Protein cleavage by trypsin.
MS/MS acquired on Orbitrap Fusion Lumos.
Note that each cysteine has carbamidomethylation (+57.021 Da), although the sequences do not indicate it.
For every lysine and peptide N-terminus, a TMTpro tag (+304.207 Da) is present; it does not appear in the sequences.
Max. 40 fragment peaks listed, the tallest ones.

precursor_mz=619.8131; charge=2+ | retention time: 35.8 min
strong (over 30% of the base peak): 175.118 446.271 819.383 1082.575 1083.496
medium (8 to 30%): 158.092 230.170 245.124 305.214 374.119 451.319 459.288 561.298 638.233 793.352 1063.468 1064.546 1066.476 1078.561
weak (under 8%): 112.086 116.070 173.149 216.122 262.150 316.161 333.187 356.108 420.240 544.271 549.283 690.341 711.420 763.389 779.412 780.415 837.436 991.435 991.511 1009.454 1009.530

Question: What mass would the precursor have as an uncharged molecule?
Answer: Applying (m/z − 1.00728) × 2 yields 1237.612 Da.

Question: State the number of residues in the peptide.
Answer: The peptide has 8 residues.

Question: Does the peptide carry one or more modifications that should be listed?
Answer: None to report.

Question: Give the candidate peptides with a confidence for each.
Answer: DEEDIASR
Conf.: 0.99

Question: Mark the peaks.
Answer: y4 = 446.271; y1 = 175.118; y7 = 819.383; b4 = 793.352; whole tag = 305.214; y1-NH3 = 158.092; y2-NH3 = 245.124; y5 = 561.298; int. EED = 374.119; y3-NH3 = 316.161; y3 = 333.187; y2 = 262.150; y6 = 690.341; Imm-R-NH3 = 112.086; int. EED-H2O = 356.108; b1 = 420.240; y5-NH3 = 544.271; b2 = 549.283

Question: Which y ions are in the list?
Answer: y1, y2, y3, y4, y5, y6 and y7.

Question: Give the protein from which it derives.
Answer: SPARC-related modular calcium-binding protein 2 (Smoc2, Q8CD91), residues 185 to 192.